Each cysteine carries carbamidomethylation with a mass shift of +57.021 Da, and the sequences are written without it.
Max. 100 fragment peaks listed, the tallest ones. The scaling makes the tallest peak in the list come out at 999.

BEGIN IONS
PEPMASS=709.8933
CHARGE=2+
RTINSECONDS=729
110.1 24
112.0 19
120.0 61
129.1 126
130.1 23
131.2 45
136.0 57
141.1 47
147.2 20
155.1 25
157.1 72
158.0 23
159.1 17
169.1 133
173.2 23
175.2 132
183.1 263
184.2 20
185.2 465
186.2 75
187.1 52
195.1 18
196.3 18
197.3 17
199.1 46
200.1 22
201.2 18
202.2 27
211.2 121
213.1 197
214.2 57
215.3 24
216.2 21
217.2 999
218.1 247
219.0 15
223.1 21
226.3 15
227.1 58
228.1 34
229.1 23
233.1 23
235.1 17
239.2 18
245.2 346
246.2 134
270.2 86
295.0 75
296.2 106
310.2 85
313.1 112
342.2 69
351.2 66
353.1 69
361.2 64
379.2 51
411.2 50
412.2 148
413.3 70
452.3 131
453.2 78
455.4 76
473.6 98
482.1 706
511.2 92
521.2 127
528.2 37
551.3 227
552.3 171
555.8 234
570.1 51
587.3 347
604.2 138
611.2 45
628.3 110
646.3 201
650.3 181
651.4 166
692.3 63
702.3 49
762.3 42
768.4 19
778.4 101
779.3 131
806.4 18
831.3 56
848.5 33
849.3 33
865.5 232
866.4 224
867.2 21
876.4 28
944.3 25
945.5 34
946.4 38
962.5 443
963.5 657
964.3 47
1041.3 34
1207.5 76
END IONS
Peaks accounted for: 175.2 = y1 +R, 452.3 = y3 +YN, 551.3 = y4 +V, 650.3 = y5 +V, 778.4 = y6 +Q, 865.5 = y7 +S, 962.5 = y8 +P, 482.1 = y8^2, 555.8 = y9^2 +F, 213.1 = b2 +VL, 310.2 = b3 +P, 157.1 = y1-H2O, 848.5 = y7-NH3, 945.5 = y8-NH3, 185.2 = a2, 136.0 = Imm-Y
Sequence: VLPFPSQVVYNR
Certainty: 99%
Molecular formula: C67H103N17O17
Theoretical neutral mass: 1417.7718 Da
Error: +0.2 ppm

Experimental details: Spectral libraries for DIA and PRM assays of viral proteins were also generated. The enzyme used for digestion was trypsin. Acquisition was done on Orbitrap Fusion Lumos. MS2 resolution: low (0.5 m/z tolerance).